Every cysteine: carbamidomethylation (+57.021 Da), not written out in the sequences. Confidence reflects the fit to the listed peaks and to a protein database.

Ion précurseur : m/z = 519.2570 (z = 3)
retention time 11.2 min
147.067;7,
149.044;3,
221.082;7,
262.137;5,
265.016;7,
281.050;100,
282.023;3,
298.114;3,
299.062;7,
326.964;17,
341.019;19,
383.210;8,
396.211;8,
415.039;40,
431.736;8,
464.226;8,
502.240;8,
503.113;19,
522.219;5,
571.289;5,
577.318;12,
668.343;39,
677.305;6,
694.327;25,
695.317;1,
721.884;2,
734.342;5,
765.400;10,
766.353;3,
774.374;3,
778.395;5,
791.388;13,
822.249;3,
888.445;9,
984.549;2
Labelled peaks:
668.34	y6+
694.33	b8+
791.39	b9+
765.40	y7+
888.45	b10+
431.74	y8++
383.21	y7++
677.31	b8-NH3+
571.29	y5+
778.40	precursor++
774.37	b9-NH3+
Best candidate: GGGPGPRDPPPGETHK, strong, 90%
Formula: C66H102N22O22
Error: -3.0 ppm
Matched intensity: 31%
Cleavages seen: 4 of 15
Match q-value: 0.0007
Neutral mass: 1554.749 Da
Residues the ladder does not order: G1-D8, G12-K16

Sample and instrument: Protein cleavage by trypsin.